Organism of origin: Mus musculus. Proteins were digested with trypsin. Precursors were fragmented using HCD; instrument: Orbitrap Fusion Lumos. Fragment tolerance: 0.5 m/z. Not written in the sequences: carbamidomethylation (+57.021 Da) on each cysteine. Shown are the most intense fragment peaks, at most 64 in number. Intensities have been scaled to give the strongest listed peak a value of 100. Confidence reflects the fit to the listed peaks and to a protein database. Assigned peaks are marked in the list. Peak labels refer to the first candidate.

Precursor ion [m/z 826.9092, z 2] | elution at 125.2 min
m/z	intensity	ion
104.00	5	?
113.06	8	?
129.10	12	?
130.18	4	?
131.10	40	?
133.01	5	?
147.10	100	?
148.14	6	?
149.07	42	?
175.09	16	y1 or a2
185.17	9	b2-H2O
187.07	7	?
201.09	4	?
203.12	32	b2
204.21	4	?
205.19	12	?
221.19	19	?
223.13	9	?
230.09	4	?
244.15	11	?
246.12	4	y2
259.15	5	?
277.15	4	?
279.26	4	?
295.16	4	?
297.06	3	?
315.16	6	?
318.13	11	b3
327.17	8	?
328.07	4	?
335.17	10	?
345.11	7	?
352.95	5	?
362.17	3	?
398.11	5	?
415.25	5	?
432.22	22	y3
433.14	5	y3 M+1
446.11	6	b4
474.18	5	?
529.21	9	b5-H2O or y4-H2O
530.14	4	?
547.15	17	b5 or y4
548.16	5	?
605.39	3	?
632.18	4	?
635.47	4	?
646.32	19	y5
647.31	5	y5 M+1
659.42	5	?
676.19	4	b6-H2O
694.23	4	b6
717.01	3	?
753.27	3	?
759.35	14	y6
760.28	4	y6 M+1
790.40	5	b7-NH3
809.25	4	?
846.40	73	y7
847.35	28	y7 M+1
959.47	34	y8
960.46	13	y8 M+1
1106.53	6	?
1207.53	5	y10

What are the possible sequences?
MADQTFISIVDWAR
Confidence: 99%

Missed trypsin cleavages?
Count: 0.

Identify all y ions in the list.
y2, y3, y5, y6, y7, y8 and y10.